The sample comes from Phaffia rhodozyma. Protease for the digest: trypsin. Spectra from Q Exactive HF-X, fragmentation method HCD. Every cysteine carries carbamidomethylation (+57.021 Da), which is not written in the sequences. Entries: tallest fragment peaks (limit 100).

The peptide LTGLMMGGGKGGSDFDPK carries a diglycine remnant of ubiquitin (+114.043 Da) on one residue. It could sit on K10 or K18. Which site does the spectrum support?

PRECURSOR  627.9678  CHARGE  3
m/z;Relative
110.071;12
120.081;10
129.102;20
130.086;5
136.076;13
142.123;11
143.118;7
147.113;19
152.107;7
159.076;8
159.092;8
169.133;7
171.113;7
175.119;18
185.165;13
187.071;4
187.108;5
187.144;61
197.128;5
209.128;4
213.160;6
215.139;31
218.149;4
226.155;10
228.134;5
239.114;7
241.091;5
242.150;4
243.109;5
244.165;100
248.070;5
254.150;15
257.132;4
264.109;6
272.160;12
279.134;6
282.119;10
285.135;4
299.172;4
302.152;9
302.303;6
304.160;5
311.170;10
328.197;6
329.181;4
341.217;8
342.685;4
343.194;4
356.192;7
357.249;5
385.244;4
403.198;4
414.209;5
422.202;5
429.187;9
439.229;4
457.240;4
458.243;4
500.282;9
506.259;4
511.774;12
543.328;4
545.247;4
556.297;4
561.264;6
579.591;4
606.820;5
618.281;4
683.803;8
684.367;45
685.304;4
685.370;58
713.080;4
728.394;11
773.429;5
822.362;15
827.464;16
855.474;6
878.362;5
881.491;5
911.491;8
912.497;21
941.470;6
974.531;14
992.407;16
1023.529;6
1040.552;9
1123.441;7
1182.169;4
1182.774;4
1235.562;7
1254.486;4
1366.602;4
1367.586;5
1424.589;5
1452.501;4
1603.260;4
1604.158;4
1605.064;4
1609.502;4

Modification site K10, peptide LTGLMMGGGK(gg)GGSDFDPK. Fits K10, not K18: y1 at 147.113 and y4 at 506.259.

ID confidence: 99%
Peak identities: 120.081 is immonium F, 129.102 is y1-18, 130.086 is y1-17, 147.113 is y1, 187.144 is a2, 197.128 is b2-18, 215.139 is b2, 226.155 is y2-18, 244.165 is y2, 254.150 is b3-18, 272.160 is b3, 302.152 is GLM internal, 357.249 is a4, 385.244 is b4, 403.198 is TGLM internal, 414.209 is GGGK(gg) internal, 506.259 is y4, 561.264 is y10^2+, 618.281 is y12^2+, 683.803 is y13^2+, 822.362 is y8, 1235.562 is y12, 1366.602 is y13